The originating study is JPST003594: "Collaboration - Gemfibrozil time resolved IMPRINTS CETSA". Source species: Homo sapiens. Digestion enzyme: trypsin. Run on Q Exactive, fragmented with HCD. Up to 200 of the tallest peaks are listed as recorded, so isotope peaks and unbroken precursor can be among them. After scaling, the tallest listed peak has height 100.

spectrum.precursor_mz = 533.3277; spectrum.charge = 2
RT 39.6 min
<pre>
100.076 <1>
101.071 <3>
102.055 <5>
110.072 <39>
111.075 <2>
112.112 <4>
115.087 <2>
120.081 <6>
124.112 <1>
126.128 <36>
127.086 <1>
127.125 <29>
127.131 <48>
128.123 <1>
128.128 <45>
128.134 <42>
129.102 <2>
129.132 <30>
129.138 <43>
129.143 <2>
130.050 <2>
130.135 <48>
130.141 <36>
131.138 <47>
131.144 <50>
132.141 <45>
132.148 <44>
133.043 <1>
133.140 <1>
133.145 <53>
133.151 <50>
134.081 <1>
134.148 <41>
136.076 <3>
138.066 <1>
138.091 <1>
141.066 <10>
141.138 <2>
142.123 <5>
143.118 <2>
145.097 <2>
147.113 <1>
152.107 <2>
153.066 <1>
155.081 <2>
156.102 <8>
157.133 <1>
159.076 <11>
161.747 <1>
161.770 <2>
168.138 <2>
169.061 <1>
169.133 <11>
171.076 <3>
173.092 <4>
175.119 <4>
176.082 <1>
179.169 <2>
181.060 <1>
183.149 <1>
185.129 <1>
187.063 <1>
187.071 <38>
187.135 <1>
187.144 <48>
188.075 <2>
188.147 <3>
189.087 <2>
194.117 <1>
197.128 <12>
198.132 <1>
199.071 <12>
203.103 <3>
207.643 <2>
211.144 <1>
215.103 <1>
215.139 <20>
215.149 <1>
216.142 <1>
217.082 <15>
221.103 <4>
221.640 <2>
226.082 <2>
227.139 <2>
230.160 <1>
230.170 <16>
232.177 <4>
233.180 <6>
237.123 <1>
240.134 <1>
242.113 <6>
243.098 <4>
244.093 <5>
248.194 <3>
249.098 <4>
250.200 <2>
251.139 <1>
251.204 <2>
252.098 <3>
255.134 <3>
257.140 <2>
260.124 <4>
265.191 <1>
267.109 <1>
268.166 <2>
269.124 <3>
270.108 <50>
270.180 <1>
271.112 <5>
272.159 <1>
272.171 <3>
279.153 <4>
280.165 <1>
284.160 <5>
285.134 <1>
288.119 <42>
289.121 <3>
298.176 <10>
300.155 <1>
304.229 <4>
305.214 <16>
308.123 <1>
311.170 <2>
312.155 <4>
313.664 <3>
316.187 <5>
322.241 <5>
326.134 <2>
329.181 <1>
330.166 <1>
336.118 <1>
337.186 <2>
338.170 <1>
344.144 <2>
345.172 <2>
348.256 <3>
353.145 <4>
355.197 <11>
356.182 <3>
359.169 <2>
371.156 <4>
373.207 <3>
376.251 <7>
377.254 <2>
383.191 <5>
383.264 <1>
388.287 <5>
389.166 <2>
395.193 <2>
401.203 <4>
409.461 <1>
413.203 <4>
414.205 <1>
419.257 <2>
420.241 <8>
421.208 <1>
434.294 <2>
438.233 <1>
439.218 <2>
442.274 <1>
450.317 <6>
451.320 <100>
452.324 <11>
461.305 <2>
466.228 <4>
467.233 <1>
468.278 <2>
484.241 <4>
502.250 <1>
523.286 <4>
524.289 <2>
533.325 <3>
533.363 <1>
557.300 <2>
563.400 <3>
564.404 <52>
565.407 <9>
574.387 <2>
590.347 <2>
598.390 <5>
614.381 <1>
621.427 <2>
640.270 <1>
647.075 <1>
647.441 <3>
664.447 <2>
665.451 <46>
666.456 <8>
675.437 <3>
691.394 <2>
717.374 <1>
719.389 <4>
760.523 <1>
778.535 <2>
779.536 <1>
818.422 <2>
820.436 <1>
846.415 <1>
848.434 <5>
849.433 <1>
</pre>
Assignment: ADTLTLK(+304.21)
Confidence: high
Mods: a TMTpro tag on K7
Explained intensity: 75%
Bond coverage: 5 of 6
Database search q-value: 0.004
From protein: Septin-2 (SEPTIN2, Q15019)
Position in protein: 184-190
Organism: Homo sapiens
Neutral mass: 1064.641 Da
Peak identities: y1 451.320, reporter ion 133.145, y2 564.404, b3-H2O 270.108, reporter ion 131.144, reporter ion 133.151, reporter ion 127.131, int(TL-CO) 187.144, reporter ion 130.135, reporter ion 131.138, y3 665.451, reporter ion 128.128, reporter ion 132.141, reporter ion 132.148, reporter ion 129.138, reporter ion 128.134, b3 288.119, reporter ion 134.148, b2 187.071, reporter ion 126.128, reporter ion 130.141, reporter ion 129.132, reporter ion 127.125, int(TL) 215.139, whole tag 305.214, int(DT) 217.082, int(DT-H2O) 199.071, int(TL-H2O) 197.128, y1 M+1 452.324, a2 159.076, int(TLT-H2O) 298.176, y2 M+1 565.407, y3 M+1 666.456, int(TLT) 316.187, b3-H2O M+1 271.112, b4-H2O 383.191, b5-H2O 484.241, int(DTL-H2O) 312.155, b4 401.203, a3 260.124, prec++ 533.325, a4 373.207, int(TL-CO) M+1 188.147, y3-H2O 647.441, b3 M+1 289.121, y1-NH3 434.294, y4 778.535, b2 M+1 188.075, int(DT-CO) 189.087, reporter ion 129.143, b5 502.250, reporter ion 133.140, b2-H2O 169.061, reporter ion 128.123, int(TL) M+1 216.142, int(DTL) 330.166, y4 M+1 779.536, y4-H2O 760.523, int(TL-H2O) M+1 198.132